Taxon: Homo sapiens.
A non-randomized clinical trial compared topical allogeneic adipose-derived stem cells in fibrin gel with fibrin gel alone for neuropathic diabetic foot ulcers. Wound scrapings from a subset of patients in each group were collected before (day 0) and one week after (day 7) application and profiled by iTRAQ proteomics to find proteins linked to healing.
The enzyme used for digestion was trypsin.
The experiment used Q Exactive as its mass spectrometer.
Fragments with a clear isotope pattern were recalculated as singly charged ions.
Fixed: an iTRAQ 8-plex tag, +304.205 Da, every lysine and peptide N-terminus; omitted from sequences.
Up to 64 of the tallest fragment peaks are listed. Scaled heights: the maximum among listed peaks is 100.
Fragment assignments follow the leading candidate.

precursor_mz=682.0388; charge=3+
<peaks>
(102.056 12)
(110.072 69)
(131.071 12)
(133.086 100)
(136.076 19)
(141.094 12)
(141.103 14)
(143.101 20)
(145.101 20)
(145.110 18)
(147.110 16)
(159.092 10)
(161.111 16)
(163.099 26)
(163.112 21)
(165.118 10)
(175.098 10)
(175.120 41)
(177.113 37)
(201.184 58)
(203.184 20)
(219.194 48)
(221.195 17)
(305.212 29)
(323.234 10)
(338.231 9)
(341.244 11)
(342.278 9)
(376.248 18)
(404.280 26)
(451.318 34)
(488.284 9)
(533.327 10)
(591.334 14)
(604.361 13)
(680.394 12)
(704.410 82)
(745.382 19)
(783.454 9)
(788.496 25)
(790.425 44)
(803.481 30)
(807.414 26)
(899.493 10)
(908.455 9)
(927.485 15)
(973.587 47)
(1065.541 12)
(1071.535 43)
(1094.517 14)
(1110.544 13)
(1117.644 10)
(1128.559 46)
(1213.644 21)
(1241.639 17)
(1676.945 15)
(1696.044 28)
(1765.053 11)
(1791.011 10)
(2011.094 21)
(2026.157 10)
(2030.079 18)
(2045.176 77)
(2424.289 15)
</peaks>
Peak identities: -
Putative peptide: no peptide assigned
Observed mass: 2043.095 Da